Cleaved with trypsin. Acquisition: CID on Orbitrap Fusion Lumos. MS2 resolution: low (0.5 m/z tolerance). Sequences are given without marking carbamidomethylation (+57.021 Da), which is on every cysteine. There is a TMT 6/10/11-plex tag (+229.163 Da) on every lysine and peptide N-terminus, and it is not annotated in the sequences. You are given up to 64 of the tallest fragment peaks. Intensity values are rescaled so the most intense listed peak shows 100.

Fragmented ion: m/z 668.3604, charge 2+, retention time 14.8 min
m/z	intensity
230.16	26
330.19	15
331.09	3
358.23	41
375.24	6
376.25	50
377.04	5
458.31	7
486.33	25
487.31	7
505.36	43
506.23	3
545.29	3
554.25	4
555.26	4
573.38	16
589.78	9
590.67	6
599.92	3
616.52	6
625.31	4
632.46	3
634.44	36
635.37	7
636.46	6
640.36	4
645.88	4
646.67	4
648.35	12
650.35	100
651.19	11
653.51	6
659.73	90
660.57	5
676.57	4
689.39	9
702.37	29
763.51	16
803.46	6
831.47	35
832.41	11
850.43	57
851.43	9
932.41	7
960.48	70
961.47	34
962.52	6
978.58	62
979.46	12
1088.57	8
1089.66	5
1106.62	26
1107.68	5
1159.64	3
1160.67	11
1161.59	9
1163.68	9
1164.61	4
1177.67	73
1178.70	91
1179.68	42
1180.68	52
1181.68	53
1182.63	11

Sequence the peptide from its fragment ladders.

The precursor's neutral mass is 1334.706 Da, given m/z 668.3604 and charge 2+.

Take water plus a proton (19.018) as the start and read the y series from the C-terminus:
y1 376.25: +357.23 = K(+229.16)
y2 505.36: +129.11 = E
y3 634.44: +129.08 = E
y4 763.51: +129.07 = E
y5 850.43: +86.92 = S
y6 978.58: +128.15 = Q
What remains between the final y ion and the whole peptide (MH+)? 357.13 = Q with the terminal +229.16

Start at 1.007 (a proton) and follow the b series from the N-terminus:
b1 358.23: +357.22 = Q with the terminal +229.16
b2 486.33: +128.10 = Q
b3 573.38: +87.05 = S
b4 702.37: +128.99 = E
b5 831.47: +129.10 = E
b6 960.48: +129.01 = E
Remaining mass between the last b ion and MH+ - H2O: 357.22 = K(+229.16)

This spectrum was matched to QQSEEEK, which has a computed mass of 1334.708 Da.

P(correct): 99%
Fragment matches: y1 (376.25) | y2 (505.36) | y3 (634.44) | y4 (763.51) | y5 (850.43) | y6 (978.58) | b1 (358.23) | b2 (486.33) | b3 (573.38) | b4 (702.37) | b5 (831.47) | b6 (960.48) | b3-H2O (555.26) | a1 (330.19) | a2 (458.31) | a3 (545.29) | a5 (803.46) | a6 (932.41) | prec-H2O++ (659.73) | y2 isotope (506.23) | y3 isotope (635.37) | y5 isotope (851.43) | b6 isotope (961.47) | y6 isotope (979.46)